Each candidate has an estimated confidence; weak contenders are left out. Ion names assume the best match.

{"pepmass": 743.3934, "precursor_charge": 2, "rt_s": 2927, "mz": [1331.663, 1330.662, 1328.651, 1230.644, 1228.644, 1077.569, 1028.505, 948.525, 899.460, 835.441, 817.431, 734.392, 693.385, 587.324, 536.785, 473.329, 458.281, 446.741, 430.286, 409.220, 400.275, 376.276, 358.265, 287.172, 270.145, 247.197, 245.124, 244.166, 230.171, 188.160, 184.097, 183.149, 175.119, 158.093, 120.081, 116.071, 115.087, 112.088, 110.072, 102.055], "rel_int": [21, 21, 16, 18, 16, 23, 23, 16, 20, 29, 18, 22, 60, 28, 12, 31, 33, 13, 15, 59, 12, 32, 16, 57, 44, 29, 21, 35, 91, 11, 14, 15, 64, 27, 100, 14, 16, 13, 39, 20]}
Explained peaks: 175.119 y1 +R, 409.220 y3 +FS, 899.460 y7, 1028.505 y8 +E, 458.281 b1 +[TMT6plex]-K[Succinyl], 587.324 b2 +E, 734.392 b3 +F, 835.441 b4 +T, 948.525 b5 +L, 1077.569 b6 +E, 158.093 y1-NH3, 245.124 y2-NH3, 817.431 b4-H2O, 430.286 a1, 102.055 immonium E, 112.088 immonium R-NH3, 120.081 immonium F, 230.171 intact tag
Peptide: [TMT6plex]-K[Succinyl]EFTLEFSR
Reliability: fairly confident, 90%
Lower-ranked matches: n/a
Chemical formula: C65[13C]4H105N14[15N]O21; Precursor error: +0.6 ppm; Precursor neutral mass: 1484.772 Da; Order not fixed by the main ion series: F7-S8

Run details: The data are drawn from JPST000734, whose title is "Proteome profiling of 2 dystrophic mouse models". Material from Mus musculus was analysed. Enzymatic digestion was performed using trypsin. Run on Q Exactive, fragmented with HCD.